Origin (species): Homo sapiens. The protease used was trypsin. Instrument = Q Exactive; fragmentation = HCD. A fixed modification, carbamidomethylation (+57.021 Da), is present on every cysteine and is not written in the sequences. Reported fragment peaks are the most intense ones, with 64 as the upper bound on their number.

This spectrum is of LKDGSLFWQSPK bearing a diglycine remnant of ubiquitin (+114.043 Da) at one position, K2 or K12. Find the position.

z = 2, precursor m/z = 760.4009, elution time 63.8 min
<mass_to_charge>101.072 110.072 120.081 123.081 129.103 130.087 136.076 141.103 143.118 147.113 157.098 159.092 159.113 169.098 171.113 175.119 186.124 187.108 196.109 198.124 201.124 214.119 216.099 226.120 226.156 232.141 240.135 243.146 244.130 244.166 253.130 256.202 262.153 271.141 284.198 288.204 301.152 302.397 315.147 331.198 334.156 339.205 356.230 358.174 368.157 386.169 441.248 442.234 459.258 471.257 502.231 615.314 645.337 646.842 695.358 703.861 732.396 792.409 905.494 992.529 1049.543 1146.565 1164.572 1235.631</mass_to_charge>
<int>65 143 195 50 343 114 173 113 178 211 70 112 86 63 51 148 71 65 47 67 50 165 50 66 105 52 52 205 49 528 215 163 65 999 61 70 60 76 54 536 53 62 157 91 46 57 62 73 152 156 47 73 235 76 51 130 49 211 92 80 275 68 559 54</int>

The observation of y2+ at 244.166, y3+ at 331.198 and y10+ at 1164.572 is consistent with K2 and inconsistent with K12. Localized to K2: LK(gg)DGSLFWQSPK.

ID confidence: 0.99
Fragment ions: 101.072 [Imm-Q], 120.081 [Imm-F], 129.103 [y1-H2O+], 130.087 [y1-NH3+], 147.113 [y1+], 159.092 [Imm-W], 201.124 [internal SL], 216.099 [internal QS], 226.156 [y2-H2O+], 244.166 [y2+], 315.147 [internal WQ], 331.198 [y3+], 334.156 [internal FW], 339.205 [b2-NH3+], 356.230 [b2+], 358.174 [internal K(gg)D], 441.248 [y4-H2O+], 442.234 [y4-NH3+], 459.258 [y4+], 471.257 [b3+], 502.231 [internal K(gg)DGS], 615.314 [b5+], 645.337 [y5+], 703.861 [y11++], 792.409 [y6+], 905.494 [y7+], 992.529 [y8+], 1049.543 [y9+], 1146.565 [y10-H2O+], 1164.572 [y10+]